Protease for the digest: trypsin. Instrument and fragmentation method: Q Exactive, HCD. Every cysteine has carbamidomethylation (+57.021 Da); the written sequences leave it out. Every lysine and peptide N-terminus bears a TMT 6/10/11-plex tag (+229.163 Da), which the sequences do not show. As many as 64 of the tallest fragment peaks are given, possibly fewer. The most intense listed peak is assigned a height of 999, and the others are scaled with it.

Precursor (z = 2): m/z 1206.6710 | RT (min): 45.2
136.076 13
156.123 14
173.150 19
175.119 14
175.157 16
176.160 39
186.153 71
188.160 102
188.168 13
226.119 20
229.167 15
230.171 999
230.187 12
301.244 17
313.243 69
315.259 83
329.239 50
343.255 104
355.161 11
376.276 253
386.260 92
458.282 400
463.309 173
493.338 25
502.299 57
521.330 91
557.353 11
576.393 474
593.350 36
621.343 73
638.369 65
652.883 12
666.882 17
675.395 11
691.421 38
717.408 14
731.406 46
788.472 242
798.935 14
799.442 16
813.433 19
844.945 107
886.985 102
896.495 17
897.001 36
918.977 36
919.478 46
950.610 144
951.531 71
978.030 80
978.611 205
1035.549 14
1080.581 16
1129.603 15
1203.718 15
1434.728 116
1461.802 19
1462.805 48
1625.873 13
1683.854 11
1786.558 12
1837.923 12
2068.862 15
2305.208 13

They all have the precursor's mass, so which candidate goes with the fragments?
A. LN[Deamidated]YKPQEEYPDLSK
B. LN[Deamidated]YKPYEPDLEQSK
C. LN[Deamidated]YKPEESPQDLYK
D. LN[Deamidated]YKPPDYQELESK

Choose A, LN[Deamidated]YKPQEEYPDLSK. Matches (b and y ions) = 20 for A, 10 for B, 9 for C and 10 for D.

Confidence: secure, 99%
Peak assignments:
  376.276 y(1)
  463.309 y(2)
  576.393 y(3)
  691.421 y(4)
  788.472 y(5)
  951.531 y(6)
  1080.581 y(7)
  1434.728 y(10)
  896.495 y(11)^2
  978.030 y(12)^2
  1035.549 y(13)^2
  343.255 b(1)
  458.282 b(2)
  621.343 b(3)
  978.611 b(4)
  1203.718 b(6)
  666.882 b(7)^2
  1461.802 b(8)
  731.406 b(8)^2
  918.977 b(11)^2
  315.259 a(1)
  593.350 a(3)
  950.610 a(4)
  226.119 int PQ
  355.161 int PQE
  521.330 int YK
  136.076 imm(Y)
  230.171 cleaved tag
  919.478 b(11)^2+i